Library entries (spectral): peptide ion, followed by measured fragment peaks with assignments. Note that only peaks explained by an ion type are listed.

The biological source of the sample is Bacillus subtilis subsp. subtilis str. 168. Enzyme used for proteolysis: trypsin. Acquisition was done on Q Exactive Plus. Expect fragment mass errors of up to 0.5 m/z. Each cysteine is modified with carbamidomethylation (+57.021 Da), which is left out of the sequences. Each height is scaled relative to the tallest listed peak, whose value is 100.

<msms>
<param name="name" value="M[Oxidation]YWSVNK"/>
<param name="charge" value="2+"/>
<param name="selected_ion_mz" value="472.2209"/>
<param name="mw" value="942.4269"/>
<mz_array>261.11 283.07 311.08 360.10 447.25 497.27 498.30 633.33 634.43 665.21 796.36</mz_array>
<intensity_array>27 49 41 16 53 49 7 100 25 18 14</intensity_array>
<ion>"y2" "a2" "b2" "y3" "y4" "b3" "b3 isotope" "y5" "y5 isotope" "b5-H2O" "y6"</ion>
</msms>
Match confidence: almost certain, 99%

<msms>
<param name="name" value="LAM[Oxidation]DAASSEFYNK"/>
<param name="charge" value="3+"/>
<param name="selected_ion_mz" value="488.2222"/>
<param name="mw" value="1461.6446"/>
<mz_array>147.14 185.16 244.10 261.20 286.24 338.85 350.81 373.18 394.35 424.25 428.64 437.75 446.96 518.09 520.26 571.24 572.26 589.20 601.77 630.73 658.65 700.35 745.33 763.22 787.19 856.33 874.46 892.24 1039.55</mz_array>
<intensity_array>3 8 3 13 23 18 9 18 26 43 36 66 16 46 11 100 17 78 10 17 12 25 6 4 16 7 13 14 5</intensity_array>
<ion>"y1" "b2" "y2-NH3" "y2" "b6-H2O++ or y4++" "b7++" "y5++" "b8-H2O++" "y6++" "y3" "y7-H2O++" "y7++" "b9++ or b4" "b5" "b10++" "y4" "y4 isotope" "b6" "b11++" "y11-H2O++" "b12++" "y5" "b8-H2O" "b8" "y6" "y7-H2O" "y7" "b9" "b10"</ion>
</msms>
Match confidence: almost certain, 99%

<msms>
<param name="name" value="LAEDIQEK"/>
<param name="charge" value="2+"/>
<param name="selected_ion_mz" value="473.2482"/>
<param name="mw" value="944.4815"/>
<mz_array>147.12 157.12 184.98 258.26 276.01 381.36 386.29 404.25 416.70 429.26 517.25 518.40 542.19 632.42 633.43 743.39 744.54 761.33 762.35 832.50 833.53</mz_array>
<intensity_array>3 7 17 3 3 2 3 8 3 4 11 1 3 25 6 6 2 100 21 17 4</intensity_array>
<ion>"y1" "a2" "b2" "y2-H2O" "y2" "y6++" "y3-H2O" "y3" "y7++" "b4" "y4" "y4 isotope" "b5" "y5" "y5 isotope" "y6-H2O" "y6-H2O isotope" "y6" "y6 isotope" "y7" "y7 isotope"</ion>
</msms>
Match confidence: almost certain, 99%